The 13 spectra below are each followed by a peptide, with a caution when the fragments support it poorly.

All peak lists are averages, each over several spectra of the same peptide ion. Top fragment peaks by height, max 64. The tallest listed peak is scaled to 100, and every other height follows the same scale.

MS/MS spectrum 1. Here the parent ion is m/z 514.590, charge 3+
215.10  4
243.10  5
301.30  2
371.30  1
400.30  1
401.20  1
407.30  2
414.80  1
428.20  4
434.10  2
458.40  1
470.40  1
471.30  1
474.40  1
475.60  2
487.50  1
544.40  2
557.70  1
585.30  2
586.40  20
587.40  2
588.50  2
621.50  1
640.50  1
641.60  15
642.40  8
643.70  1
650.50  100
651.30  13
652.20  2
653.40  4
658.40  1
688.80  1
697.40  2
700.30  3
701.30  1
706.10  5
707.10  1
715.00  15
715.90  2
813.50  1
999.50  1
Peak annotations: {"y3 +GPK": 301.30, "y11 2+": 586.40, "y12 2+ +Q": 650.50, "y13 2+ +E": 715.00, "b2 +LE": 243.10, "b4 +QG": 428.20, "y7-NH3": 697.40, "y13-H2O 2+": 706.10, "a2": 215.10, "y12-H2O 2+ or b12-NH3 2+": 641.60}
Putative peptide: LEQGDREGLQDGPK (secure, 99%)
Monoisotopic mass: 1540.7481 Da
Taxon: Escherichia coli
Order not shown by the fragments: D5-D11, G12-K14

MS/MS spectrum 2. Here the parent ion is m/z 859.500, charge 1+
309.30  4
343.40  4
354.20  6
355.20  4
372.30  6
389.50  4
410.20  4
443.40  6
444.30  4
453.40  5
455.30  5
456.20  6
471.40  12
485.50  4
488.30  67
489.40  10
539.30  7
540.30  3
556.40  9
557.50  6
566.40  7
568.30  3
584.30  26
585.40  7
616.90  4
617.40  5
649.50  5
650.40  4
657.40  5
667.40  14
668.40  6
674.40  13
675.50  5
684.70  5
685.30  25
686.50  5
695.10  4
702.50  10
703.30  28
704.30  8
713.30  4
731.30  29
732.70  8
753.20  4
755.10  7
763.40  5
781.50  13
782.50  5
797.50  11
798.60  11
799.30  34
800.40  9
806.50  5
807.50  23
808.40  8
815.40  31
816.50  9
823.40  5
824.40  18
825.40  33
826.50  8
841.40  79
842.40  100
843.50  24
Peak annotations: {"y4": 488.30, "y6 +GE": 674.40, "y7 +G": 731.30, "b6": 584.30, "b7 +T": 685.30, "b7-H2O": 667.40, "a6": 556.40, "b5 or y4-NH3": 471.40, "prec-H2O": 841.40, "prec-NH3": 842.40, "y4 iso1": 489.40, "b6 iso1": 585.40, "b7-H2O iso1": 668.40, "y6 iso1": 675.50}
Putative peptide: KGGEVLTR (secure, 99%)
Monoisotopic mass: 858.4923 Da
Taxon: Escherichia coli
Order not shown by the fragments: G3-E4, V5-L6

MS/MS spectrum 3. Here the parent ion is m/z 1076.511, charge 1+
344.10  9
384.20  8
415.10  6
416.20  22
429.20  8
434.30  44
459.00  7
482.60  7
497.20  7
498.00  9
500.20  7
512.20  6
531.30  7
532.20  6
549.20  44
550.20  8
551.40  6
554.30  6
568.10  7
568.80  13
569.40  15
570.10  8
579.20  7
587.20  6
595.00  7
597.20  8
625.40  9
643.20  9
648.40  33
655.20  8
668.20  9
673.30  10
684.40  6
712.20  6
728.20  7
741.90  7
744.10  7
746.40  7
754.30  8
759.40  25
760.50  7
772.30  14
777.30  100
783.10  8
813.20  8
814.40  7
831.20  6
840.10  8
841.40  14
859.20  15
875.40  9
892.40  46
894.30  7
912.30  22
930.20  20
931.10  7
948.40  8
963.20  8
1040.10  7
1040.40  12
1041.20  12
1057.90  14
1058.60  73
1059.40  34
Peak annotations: {"y4": 434.30, "y5 +D": 549.20, "y6 +V": 648.40, "y7 +E": 777.30, "y8 +D": 892.40, "y9 +A": 963.20, "b4": 429.20, "b6 +VD": 643.20, "b7 +E": 772.30, "b8 +S": 859.20, "b9 +A": 930.20, "y4-H2O": 416.20, "y7-H2O": 759.40, "b6-H2O": 625.40, "b7-H2O": 754.30, "b8-H2O": 841.40, "b9-H2O": 912.30, "prec-H2O": 1058.60, "y5 iso1": 550.20, "y7-H2O iso1": 760.50, "b9 iso1": 931.10}
Putative peptide: LADEVDESAK (secure, 99%)
Monoisotopic mass: 1075.5033 Da
Taxon: Escherichia coli
Order not shown by the fragments: none

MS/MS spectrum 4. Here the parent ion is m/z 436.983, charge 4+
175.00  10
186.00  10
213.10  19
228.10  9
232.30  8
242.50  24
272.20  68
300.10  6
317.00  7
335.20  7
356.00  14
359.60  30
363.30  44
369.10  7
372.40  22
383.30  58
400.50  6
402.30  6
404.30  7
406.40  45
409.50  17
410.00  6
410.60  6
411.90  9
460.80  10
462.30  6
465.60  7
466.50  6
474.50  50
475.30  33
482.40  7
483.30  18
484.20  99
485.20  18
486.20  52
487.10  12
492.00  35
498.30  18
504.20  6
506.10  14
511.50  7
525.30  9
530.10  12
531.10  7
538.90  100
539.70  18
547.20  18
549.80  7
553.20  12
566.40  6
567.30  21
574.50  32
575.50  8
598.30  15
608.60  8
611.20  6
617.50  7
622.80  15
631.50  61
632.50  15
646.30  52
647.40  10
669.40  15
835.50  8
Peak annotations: {"y1 +R": 175.00, "y2 +P": 272.20, "y4 +PD": 484.20, "y5 +N": 598.30, "y6 +A": 669.40, "y6 2+": 335.20, "b2 +IV": 213.10, "b9": 835.50, "b10 2+ +L": 474.50, "b11 2+ +Q": 538.90, "b12 2+ +A": 574.50, "b13 2+ +N": 631.50, "y3-H2O": 369.10, "y4 iso1": 485.20}
Putative peptide: IVAHGSAQALQANPDPR (secure, 99%)
Monoisotopic mass: 1743.9016 Da
Taxon: Escherichia coli
Order not shown by the fragments: I1-V2, A3-A9, P14-D15

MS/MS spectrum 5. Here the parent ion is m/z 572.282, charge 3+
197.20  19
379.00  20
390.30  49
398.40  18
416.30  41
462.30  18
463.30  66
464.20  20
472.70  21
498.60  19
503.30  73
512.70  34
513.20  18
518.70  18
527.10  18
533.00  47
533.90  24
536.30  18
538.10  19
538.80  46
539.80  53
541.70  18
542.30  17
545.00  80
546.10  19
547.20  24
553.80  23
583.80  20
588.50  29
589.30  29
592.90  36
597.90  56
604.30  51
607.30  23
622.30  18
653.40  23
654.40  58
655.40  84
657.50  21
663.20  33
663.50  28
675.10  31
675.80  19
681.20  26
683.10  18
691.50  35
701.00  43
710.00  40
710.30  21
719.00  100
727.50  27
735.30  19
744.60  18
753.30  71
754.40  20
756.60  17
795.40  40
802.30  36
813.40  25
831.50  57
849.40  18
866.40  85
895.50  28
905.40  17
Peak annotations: {"y3 +QSR": 390.30, "y4 +L": 503.30, "y5 +T": 604.30, "y6 +S": 691.50, "y8 +GT": 849.40, "b6": 753.30, "b7 +I": 866.40, "b8 2+ +G": 462.30, "b9 2+ +T": 512.70, "b12 2+ +STL": 663.20, "b13 2+ +Q": 727.50, "b6-H2O": 735.30, "b8-H2O": 905.40, "b11-H2O 2+": 597.90, "b12-H2O 2+": 654.40, "b6 iso1": 754.40}
Putative peptide: M(ox)LSFEEIGTSTLQSR (secure, 99%)
Monoisotopic mass: 1713.8244 Da
Taxon: Escherichia coli
Order not shown by the fragments: M1-E6, S14-R15

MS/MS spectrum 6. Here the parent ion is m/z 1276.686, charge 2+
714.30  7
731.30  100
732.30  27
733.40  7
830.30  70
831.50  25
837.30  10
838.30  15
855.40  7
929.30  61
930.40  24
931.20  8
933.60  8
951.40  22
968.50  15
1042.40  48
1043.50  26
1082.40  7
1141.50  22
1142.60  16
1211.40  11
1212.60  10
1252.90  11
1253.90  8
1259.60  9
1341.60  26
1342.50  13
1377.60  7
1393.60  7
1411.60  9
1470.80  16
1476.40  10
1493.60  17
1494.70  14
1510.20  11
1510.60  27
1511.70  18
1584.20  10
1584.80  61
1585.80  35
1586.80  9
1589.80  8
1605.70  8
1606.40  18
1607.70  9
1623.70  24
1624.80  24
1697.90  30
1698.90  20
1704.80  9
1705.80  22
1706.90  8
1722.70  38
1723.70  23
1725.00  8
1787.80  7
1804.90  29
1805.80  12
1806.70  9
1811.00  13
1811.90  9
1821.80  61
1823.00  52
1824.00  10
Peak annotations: {"y6": 731.30, "y7 +V": 830.30, "y8 +V": 929.30, "y9 +L": 1042.40, "y10 +V": 1141.50, "y12 +AE": 1341.60, "y14 +NE": 1584.80, "y15 +L": 1697.90, "b8": 855.40, "b9 +L": 968.50, "b10 +N": 1082.40, "b11 +E": 1211.40, "b13 +AE": 1411.60, "b14 +V": 1510.60, "b15 +L": 1623.70, "b16 +V": 1722.70, "b17 +V": 1821.80, "b8-H2O": 837.30, "b8-NH3": 838.30, "b9-NH3": 951.40, "b13-H2O": 1393.60, "b14-NH3": 1493.60, "b15-H2O": 1605.70, "b16-H2O": 1704.80, "b16-NH3": 1705.80, "b17-NH3": 1804.90, "y6 iso1": 732.30, "y8 iso1": 930.40, "y9 iso1": 1043.50, "y10 iso1": 1142.60, "b11 iso1": 1212.60, "y12 iso1": 1342.50, "b14-NH3 iso1": 1494.70, "b14 iso1": 1511.70, "y14 iso1": 1585.80, "b15 iso1": 1624.80, "y15 iso1": 1698.90, "b16-NH3 iso1": 1706.90, "b16 iso1": 1723.70, "b17-NH3 iso1": 1805.80, "b17 iso1": 1823.00}
Putative peptide: IVNAENTLLNEAEVLVVC(cam)VDPLK (probable, 90%)
Monoisotopic mass: 2551.3567 Da
Taxon: Escherichia coli
Order not shown by the fragments: I1-L8, A12-E13, C18-K23

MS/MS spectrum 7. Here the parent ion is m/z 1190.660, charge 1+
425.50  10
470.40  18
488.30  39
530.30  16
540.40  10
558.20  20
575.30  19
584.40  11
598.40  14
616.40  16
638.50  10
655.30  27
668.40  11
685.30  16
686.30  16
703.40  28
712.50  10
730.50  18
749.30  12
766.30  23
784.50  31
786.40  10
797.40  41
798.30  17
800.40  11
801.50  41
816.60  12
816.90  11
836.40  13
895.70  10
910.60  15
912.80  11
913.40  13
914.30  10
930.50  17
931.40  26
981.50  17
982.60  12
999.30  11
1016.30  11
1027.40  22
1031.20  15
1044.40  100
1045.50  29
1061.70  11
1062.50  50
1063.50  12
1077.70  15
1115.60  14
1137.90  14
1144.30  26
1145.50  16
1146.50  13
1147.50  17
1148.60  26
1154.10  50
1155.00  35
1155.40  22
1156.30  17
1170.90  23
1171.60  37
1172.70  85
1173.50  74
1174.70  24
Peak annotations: {"y4": 488.30, "y5 +K": 616.40, "y6 +N": 730.50, "y7 +A": 801.50, "y8 +E": 930.50, "b5": 575.30, "b6 +K": 703.40, "b7 +P": 800.40, "b8 +M": 931.40, "y7-NH3": 784.50, "b6-H2O": 685.30, "prec-H2O": 1172.70}
Putative peptide: IFEANKPMLK (secure, 99%)
Monoisotopic mass: 1189.6529 Da
Taxon: Escherichia coli
Order not shown by the fragments: I1-F2, L9-K10

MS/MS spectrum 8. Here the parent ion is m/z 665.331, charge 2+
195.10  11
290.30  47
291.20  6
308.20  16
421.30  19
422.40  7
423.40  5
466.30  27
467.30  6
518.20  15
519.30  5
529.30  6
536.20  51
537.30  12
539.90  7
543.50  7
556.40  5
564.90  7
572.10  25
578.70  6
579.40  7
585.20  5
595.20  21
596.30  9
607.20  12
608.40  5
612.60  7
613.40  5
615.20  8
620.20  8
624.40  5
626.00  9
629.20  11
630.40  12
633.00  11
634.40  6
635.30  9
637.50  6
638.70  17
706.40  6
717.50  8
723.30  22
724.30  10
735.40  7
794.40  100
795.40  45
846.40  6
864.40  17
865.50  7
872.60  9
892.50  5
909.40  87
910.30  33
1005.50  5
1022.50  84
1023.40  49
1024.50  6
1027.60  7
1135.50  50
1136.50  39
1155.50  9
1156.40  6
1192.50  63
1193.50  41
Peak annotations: {"y3 +YQR": 466.30, "y4 +E": 595.20, "y5 +Q": 723.30, "y6 +A": 794.40, "y7 +D": 909.40, "y8 +L": 1022.50, "y9 +L": 1135.50, "y10 +G": 1192.50, "b2 +HG": 195.10, "b3 +L": 308.20, "b4 +L": 421.30, "b5 +D": 536.20, "b6 +A": 607.20, "b7 +Q": 735.40, "b8 +E": 864.40, "b9 +Y": 1027.60, "b10 +Q": 1155.50, "y5-NH3": 706.40, "y8-NH3": 1005.50, "b5-H2O": 518.20, "b7-H2O": 717.50, "b8-H2O": 846.40, "a6": 579.40, "b4 iso1": 422.40, "y3 iso1": 467.30, "b5-H2O iso1": 519.30, "b5 iso1": 537.30, "y4 iso1": 596.30, "y5 iso1": 724.30, "y6 iso1": 795.40, "b8 iso1": 865.50, "y7 iso1": 910.30, "y8 iso1": 1023.40, "y9 iso1": 1136.50, "b10 iso1": 1156.40, "y10 iso1": 1193.50}
Putative peptide: HGLLDAQEYQR (secure, 99%)
Monoisotopic mass: 1328.6473 Da
Taxon: Escherichia coli
Order not shown by the fragments: none

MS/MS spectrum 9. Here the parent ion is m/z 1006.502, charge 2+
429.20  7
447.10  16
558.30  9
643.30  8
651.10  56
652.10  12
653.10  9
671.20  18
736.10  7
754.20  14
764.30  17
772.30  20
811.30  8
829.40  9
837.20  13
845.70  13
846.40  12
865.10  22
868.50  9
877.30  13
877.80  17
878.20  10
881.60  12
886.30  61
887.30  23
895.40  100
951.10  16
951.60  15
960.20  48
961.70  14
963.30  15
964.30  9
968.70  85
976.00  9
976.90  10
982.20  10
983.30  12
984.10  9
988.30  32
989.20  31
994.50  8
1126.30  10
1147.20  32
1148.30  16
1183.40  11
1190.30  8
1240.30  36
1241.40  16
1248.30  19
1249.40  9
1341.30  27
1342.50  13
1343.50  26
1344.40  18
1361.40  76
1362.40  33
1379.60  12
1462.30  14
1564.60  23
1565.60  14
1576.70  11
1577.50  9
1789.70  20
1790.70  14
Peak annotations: {"y7": 651.10, "y8 +I": 764.30, "y9 +T": 865.10, "y11 +NF": 1126.30, "y12 +G": 1183.40, "y13 +G": 1240.30, "y14 +T": 1341.30, "b6": 671.20, "b7 +T": 772.30, "b8 +G": 829.40, "b9 +G": 886.30, "b11 +NF": 1147.20, "b12 +T": 1248.30, "b13 +I": 1361.40, "b15 +TN": 1576.70, "b18 +GGV": 1789.70, "b7-H2O": 754.20, "b8-H2O": 811.30, "b10-H2O": 982.20, "b10-NH3": 983.30, "b13-H2O": 1343.50, "a6": 643.30, "y7 iso1": 652.10, "b9 iso1": 887.30, "b11 iso1": 1148.30, "y13 iso1": 1241.40, "b12 iso1": 1249.40, "y14 iso1": 1342.50, "b13 iso1": 1362.40, "b15 iso1": 1577.50, "b18 iso1": 1790.70}
Putative peptide: LTVEDLTGGNFTITNGGVFG (secure, 99%)
Monoisotopic mass: 2010.9898 Da
Taxon: Escherichia coli
Order not shown by the fragments: L1-L6, N10-F11, T14-N15, G16-V18, F19-G20

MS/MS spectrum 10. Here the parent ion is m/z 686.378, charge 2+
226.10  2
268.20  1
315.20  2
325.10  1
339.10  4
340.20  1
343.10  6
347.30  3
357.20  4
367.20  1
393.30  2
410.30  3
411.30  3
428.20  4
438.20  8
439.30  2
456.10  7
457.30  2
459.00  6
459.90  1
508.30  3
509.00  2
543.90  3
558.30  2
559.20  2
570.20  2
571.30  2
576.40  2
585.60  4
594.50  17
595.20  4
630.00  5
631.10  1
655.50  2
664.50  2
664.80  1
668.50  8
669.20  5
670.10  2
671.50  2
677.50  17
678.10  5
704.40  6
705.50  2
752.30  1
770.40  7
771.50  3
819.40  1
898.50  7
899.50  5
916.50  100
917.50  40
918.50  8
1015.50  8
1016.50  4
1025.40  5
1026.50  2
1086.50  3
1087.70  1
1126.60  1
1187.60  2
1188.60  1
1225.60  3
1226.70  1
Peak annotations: {"y3 +TVK": 347.30, "y5 +ND": 576.40, "y6 +K": 704.40, "y7 2+ +D": 410.30, "y8 +P": 916.50, "y9 +V": 1015.50, "y9 2+": 508.30, "y10 +A": 1086.50, "y10 2+": 543.90, "y11 2+ +T": 594.50, "y12 2+ +A": 630.00, "b4": 357.20, "b7 +VPD": 668.50, "b10 +KND": 1025.40, "b11 +T": 1126.60, "b12 +V": 1225.60, "y8-H2O": 898.50, "b4-H2O": 339.10, "b5-H2O": 438.20, "a5": 428.20, "prec-H2O 2+": 677.50, "b5-H2O iso1": 439.30, "y6 iso1": 705.50, "y8 iso1": 917.50, "y9 iso1": 1016.50, "b10 iso1": 1026.50, "y10 iso1": 1087.70, "b12 iso1": 1226.70}
Putative peptide: IATAVPDKNDTVK (secure, 99%)
Monoisotopic mass: 1370.7405 Da
Taxon: Escherichia coli
Order not shown by the fragments: N9-D10

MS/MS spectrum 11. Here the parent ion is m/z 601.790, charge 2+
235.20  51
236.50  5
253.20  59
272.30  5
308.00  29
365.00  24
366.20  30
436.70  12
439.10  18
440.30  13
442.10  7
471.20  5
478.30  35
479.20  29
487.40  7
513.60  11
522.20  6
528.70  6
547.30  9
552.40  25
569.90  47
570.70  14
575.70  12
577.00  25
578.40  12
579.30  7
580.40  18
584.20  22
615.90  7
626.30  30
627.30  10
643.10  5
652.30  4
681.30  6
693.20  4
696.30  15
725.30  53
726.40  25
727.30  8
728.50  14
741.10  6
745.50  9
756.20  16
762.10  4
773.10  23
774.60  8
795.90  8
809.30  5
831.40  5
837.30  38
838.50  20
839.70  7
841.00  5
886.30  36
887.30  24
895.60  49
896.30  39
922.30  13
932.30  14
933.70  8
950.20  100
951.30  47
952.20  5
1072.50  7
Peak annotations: {"y2 +PH": 253.20, "y3 +L": 366.20, "y4 +L": 479.20, "y5 +M(ox)": 626.30, "y6 +V": 725.30, "y8 +GL": 895.60, "b2 +M(ox)C(cam)": 308.00, "b3 +G": 365.00, "b4 +L": 478.30, "b7 +VM(ox)L": 837.30, "b8-H2O": 932.30, "a7": 809.30, "y5 iso1": 627.30, "y6 iso1": 726.40}
Putative peptide: M(ox)C(cam)GLVM(ox)LLPH (secure, 99%)
Monoisotopic mass: 1201.5658 Da
Taxon: Escherichia coli
Order not shown by the fragments: M1-C2, P9-H10

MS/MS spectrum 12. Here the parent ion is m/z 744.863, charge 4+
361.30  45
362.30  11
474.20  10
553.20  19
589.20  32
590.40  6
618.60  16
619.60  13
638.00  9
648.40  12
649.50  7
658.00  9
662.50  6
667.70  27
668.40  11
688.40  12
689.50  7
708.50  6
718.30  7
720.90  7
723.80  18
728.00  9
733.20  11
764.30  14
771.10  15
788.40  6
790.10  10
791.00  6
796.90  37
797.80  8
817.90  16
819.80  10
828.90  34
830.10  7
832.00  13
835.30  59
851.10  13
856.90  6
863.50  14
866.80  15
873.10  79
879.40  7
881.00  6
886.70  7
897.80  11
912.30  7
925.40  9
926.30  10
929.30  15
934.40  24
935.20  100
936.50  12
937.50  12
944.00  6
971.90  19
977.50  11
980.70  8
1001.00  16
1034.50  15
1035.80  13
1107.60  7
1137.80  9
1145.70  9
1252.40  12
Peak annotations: {"y2 +WR": 361.30, "y3 +I": 474.20, "y4 +D": 589.20, "y5 +V": 688.40, "y7 +C(cam)E": 977.50, "y8 +G": 1034.50, "y14 2+": 832.00, "y18 3+": 733.20, "b12 2+": 658.00, "b15 2+ +DIL": 828.90, "b17 2+ +SE": 936.50, "b18 2+ +A": 971.90, "b19 3+ +G": 667.70, "b20 3+ +C(cam)": 720.90, "b22 3+ +EV": 796.90, "b23 2+ +D": 1252.40, "b23 3+": 835.30, "b24 3+ +I": 873.10, "b25 3+ +W": 935.20, "b5 or y9 2+": 553.20, "y2 iso1": 362.30}
Putative peptide: GREPLAGVHAYYDILSEAGC(cam)EVDIWR (secure, 99%)
Monoisotopic mass: 2975.4236 Da
Taxon: Escherichia coli
Order not shown by the fragments: G1-V8, H9-Y12, D13-L15, S16-E17

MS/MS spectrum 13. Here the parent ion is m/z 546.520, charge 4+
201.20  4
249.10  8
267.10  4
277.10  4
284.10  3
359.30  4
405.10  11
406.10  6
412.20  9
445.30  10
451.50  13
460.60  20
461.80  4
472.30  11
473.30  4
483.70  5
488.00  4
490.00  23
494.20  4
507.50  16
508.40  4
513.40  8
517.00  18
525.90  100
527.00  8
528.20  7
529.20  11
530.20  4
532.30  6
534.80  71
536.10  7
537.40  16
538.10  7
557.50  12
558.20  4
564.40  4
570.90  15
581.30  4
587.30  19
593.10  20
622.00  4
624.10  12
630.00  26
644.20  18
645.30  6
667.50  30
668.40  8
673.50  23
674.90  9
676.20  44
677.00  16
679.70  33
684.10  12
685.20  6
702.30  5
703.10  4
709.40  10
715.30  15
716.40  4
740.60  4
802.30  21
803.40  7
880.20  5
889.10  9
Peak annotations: {"y3 +IAR": 359.30, "y4 +I": 472.30, "y5 +D": 587.30, "y6 +G": 644.20, "y7 +A": 715.30, "y8 +S": 802.30, "y10 2+ +EH": 534.80, "y13 2+ +PAD": 676.20, "y13 3+": 451.50, "y17 2+": 889.10, "y17 3+": 593.10, "y19 3+ +MQ": 679.70, "b10 2+": 558.20, "y10-H2O 2+ or y15-H2O 3+": 525.90, "y4 iso1": 473.30, "y6 iso1": 645.30, "y7 iso1": 716.40, "y8 iso1": 803.40}
Putative peptide: M(ox)MQPSIKPADEHSAGDIIAR (uncertain, 55%); alternatively MM(ox)QPSIKPADEHSAGDIIAR (uncertain, 40%)
Localization is not certain.
Taxon: Escherichia coli

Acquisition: Sample species: Escherichia coli. Fragmentation used: CID. Fragments were measured at unit resolution, so match them within 0.5 m/z.